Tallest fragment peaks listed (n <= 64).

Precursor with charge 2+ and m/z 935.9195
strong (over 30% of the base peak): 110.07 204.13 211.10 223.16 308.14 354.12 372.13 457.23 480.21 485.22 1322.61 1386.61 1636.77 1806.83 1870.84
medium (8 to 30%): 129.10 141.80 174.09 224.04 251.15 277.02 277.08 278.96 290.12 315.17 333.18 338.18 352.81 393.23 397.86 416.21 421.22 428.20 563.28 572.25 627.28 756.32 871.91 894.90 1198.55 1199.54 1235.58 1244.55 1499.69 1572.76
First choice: M[Oxidation]SHISTGGGASLEFM[Oxidation]EGK [99%]
Chemical formula: C77H123N21O29S2 | Theoretical neutral mass: 1869.8237 Da | Precursor error: +0.4 ppm | Matched intensity: 71% | Measured neutral mass: 1869.824 Da | Residues the ladder does not order: M1-S2, G7-L12, G17-K18
Peak identities: 110.07 [H immonium], 129.10 [y1-H2O], 204.13 [y2], 223.16 [int. HI-CO], 251.15 [int. HI], 277.08 [int. M[Oxidation]E], 308.14 [b3-CH4SO], 315.17 [y3-H2O], 333.18 [y3], 338.18 [int. SHI], 354.12 [b3-H2O], 372.13 [b3], 416.21 [y4-CH4SO], 421.22 [b4-CH4SO], 480.21 [y4], 485.22 [b4], 563.28 [y5-CH4SO], 572.25 [b5], 627.28 [y5], 756.32 [y6], 1198.55 [y12], 1235.58 [y13-CH4SO], 1244.55 [b13], 1322.61 [y14-CH4SO], 1386.61 [y14], 1499.69 [y15], 1572.76 [y16-CH4SO], 1636.77 [y16], 1870.84 [precursor]

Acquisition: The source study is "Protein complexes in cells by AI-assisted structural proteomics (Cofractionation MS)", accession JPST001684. Sample organism: Bacillus subtilis subsp. subtilis str. 168. Experimental condition: strain: 168. Protease used: trypsin. MS instrument: Q Exactive.